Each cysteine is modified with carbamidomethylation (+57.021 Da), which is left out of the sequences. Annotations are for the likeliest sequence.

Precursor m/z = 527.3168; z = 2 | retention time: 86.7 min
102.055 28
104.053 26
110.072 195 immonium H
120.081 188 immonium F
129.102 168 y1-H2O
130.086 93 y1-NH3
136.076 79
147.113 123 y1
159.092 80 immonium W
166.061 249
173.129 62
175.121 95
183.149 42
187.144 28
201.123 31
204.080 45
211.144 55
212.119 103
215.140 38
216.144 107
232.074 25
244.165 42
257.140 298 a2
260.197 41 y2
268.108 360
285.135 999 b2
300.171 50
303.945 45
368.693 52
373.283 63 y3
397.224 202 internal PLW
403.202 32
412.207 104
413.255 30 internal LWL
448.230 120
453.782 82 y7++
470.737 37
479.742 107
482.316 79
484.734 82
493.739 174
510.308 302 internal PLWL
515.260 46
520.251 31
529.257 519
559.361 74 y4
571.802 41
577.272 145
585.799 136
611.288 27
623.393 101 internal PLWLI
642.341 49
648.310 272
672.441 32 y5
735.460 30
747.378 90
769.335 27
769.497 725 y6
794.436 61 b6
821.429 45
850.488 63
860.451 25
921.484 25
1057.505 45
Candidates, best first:
  FHPLWLIK (99%)
PTMs: none
Calculated mass: 1052.6171 Da
Error: +1.8 ppm
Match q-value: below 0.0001
Protein match: Phenylalanine--tRNA ligase, mitochondrial (Fars2, Q99M01)
Protein positions: 83-90
Species: Mus musculus
Neutral mass: 1052.619 Da
Residues the ladder does not order: none

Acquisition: The sample derives from Mus musculus. Proximal and distal colonic epithelium of healthy wild-type mice were compared using a combined metabolomics, lipidomics and proteomics workflow. Each colon region was sampled from four mice in three biopsies each. The proteomics data are label-free. Sample conditions: genotype: wild type; health: healthy. Cleavage enzyme: trypsin. Recorded with HCD fragmentation (instrument: Q Exactive HF-X).